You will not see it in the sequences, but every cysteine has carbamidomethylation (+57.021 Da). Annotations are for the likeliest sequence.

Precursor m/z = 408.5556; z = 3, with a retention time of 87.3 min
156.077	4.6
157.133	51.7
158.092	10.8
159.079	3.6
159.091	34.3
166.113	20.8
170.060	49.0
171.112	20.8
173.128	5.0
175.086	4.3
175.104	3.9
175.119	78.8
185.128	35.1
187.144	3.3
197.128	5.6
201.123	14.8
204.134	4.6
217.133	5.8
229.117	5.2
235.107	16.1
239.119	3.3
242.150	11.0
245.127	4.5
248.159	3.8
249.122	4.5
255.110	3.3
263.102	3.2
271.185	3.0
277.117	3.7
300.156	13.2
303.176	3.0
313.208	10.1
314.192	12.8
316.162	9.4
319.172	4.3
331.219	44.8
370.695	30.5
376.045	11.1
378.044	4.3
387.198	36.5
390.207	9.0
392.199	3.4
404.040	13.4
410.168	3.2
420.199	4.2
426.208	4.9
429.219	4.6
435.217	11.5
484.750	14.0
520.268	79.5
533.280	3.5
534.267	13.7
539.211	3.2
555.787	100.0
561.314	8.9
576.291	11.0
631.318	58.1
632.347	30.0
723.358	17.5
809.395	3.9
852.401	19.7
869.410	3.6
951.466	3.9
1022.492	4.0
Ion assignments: 157.133 (a2); 158.092 (y1-NH3); 166.113 (y2++); 171.112 (internal AV); 175.119 (y1); 185.128 (b2); 201.123 (internal VE-CO); 229.117 (internal VE); 235.107 (internal FD-CO); 242.150 (internal AAV); 249.122 (internal EF-CO); 263.102 (internal FD); 277.117 (internal EF); 300.156 (internal AVE); 313.208 (y2-H2O); 314.192 (y2-NH3); 331.219 (y2); 370.695 (y5++); 410.168 (internal FFD); 426.208 (y6-H2O++); 429.219 (y3-NH3); 435.217 (y6++); 484.750 (y7++); 520.268 (y8++); 539.211 (internal EFFD); 555.787 (y9++); 576.291 (y4-NH3); 723.358 (y5-NH3); 852.401 (y6-NH3); 951.466 (y7-NH3)
First choice: IAAVEFFDRR
Match probability: 0.99
Modifications: none | Chemical formula: C56H86N16O15 | Mass error: -0.7 ppm | Share of listed intensity explained: 64% | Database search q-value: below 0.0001 | Protein match: Invasion protein IbeA (SPO2974, Q5LP76) | Protein positions: 133-142 | Measured neutral mass: 1222.645 Da

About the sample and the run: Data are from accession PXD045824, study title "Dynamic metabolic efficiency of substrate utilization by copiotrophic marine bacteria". The study covers Alteromonas macleodii and Ruegeria pomeroyi DSS-3. The sample: strain: DSS-3; material: cells; medium: acetate. Peptides were generated by digestion with trypsin. The instrument was Orbitrap Fusion.